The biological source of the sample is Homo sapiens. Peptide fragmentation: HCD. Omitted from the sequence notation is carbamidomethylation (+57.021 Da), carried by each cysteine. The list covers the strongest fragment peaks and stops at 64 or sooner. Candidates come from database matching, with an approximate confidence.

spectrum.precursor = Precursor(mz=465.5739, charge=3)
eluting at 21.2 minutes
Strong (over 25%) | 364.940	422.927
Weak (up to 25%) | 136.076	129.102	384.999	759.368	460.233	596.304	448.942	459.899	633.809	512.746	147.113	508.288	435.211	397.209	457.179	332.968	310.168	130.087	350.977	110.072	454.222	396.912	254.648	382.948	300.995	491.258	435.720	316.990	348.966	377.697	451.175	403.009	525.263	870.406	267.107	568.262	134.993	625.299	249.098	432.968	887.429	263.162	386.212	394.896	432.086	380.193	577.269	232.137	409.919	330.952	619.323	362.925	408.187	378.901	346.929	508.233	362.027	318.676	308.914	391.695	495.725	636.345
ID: KLEHQYAQSYK, 0.99
Modified residues: none
Chemical formula: C63H95N17O19
Intensity explained: 41%
From protein: Nuclear distribution protein nudE-like 1 (NDEL1, Q9GZM8)
Residues: 82-92
Protein's organism: Homo sapiens
Assigned peaks: 136.076 is imm. Y; 129.102 is y1-H2O; 759.368 is y6; 460.233 is parent-NH3^3 isotope; 596.304 is y5; 459.899 is parent-NH3^3; 633.809 is y10^2; 512.746 is y8^2; 147.113 is y1; 508.288 is b4; 435.211 is y7-H2O^2; 397.209 is y3; 310.168 is b5-NH3^2; 130.087 is y1-NH3; 110.072 is imm. H; 254.648 is b4^2; 491.258 is b4-NH3; 525.263 is y4; 870.406 is y7-NH3; 568.262 is y9-H2O^2; 625.299 is y10-NH3^2; 887.429 is y7; 380.193 is internal LEH; 577.269 is y9^2; 619.323 is b5-NH3; 318.676 is b5^2; 391.695 is b6-NH3^2; 636.345 is b5